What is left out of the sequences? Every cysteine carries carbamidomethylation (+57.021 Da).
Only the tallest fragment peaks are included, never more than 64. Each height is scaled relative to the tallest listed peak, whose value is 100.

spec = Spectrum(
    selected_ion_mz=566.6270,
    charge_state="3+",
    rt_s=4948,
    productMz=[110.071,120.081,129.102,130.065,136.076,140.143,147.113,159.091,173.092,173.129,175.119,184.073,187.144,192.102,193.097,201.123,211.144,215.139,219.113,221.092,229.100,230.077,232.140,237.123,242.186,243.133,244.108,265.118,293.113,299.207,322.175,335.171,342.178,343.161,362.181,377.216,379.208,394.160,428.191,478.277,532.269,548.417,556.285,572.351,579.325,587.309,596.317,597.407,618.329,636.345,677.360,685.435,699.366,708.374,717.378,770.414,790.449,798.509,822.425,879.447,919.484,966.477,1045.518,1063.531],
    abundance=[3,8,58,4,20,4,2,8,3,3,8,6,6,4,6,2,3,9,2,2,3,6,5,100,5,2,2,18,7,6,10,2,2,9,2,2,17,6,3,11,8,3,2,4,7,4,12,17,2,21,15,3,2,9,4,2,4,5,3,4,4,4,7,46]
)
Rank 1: TYEIKPSGWGTVFGR
How sure: 0.99
Mods: none
Share of listed intensity explained: 63%
Backbone bonds with an ion: 13 of 14
Protein's organism: Phaffia rhodozyma
Neutral mass: 1696.859 Da
Order not shown by the fragments: T1-Y2
Matched peaks:
imm F: 120.081
imm Y: 136.076
imm W: 159.091
internal TV-CO: 173.129
y_1: 175.119
internal TV: 201.123
internal EI-CO: 215.139
y_2: 232.140
a_2: 237.123
internal IK: 242.186
internal EI: 243.133
internal GW: 244.108
b_2: 265.118
internal YE: 293.113
y_3-NH3: 362.181
y_3: 379.208
b_3: 394.160
internal PSGW: 428.191
y_4: 478.277
y_10 2+: 532.269
y_5: 579.325
y_11-H2O 2+: 587.309
y_11 2+: 596.317
y_6-H2O: 618.329
y_6: 636.345
y_13-H2O 2+: 708.374
y_13 2+: 717.378
y_7: 822.425
y_8: 879.447
y_9: 966.477
y_10: 1063.531

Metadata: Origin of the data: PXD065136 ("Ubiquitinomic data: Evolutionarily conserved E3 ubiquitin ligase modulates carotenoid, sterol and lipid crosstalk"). Sample from Phaffia rhodozyma. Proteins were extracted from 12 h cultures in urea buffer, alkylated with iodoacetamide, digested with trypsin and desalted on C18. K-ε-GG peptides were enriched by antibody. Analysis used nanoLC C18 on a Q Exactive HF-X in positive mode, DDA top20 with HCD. Recorded for this sample: strain: CBS 6938; material: cells; time: 12 h culture; extract: K-ε-GG ubiquitin remnant peptide enrichment. Digestion enzyme: trypsin. Recorded with HCD fragmentation (instrument: Q Exactive HF-X).